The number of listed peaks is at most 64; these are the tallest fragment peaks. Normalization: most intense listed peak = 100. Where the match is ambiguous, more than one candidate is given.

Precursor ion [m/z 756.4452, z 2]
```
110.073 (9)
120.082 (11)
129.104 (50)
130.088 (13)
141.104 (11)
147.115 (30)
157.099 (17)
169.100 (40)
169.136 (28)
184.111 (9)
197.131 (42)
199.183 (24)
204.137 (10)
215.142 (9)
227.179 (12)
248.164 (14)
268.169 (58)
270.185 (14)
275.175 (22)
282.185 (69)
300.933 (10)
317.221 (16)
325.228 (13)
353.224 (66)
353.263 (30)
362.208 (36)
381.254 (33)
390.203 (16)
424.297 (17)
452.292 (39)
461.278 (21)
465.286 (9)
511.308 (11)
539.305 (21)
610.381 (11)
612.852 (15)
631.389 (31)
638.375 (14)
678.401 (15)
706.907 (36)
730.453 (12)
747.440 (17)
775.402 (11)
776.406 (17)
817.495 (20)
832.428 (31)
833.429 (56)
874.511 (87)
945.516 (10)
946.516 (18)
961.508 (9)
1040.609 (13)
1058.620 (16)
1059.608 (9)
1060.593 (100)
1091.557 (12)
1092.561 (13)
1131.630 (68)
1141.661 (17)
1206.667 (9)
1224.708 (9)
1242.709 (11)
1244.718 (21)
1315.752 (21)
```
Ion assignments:
129.104,y1-H2O+
130.088,y1-NH3+
141.104,int PA-CO
147.115,y1+
157.099,int VG
169.100,int PA
169.136,a2+
197.131,b2+
248.164,y2+
268.169,b3+
270.185,int VGL
282.185,int PAL
353.224,int PALA
362.208,y3+
381.254,b4+
424.297,a5+
452.292,b5+
461.278,y4+
539.305,int PALAW
610.381,a6+
631.389,y6+
638.375,b6+
706.907,y14++
730.453,y7+
747.440,prec-H2O++
817.495,y8+
874.511,y9+
1060.593,y10+
1131.630,y11+
1244.718,y12+
1315.752,y13+
Best hit: VPALAWGSVGLVNTK (very strong, 99%)
PTMs: none; Elemental formula: C70H114N18O19; Share of listed intensity explained: 68%; Observed mass: 1510.876 Da; Peptide ends: one end was not made by the enzyme; Stretches of unproven order: G10-L11

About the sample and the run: Sample details: material: bacterial cells; medium: meat simulation medium; time: exponential growth phase. Proteins were digested with trypsin. Data were collected with HCD fragmentation on Q Exactive HF-X.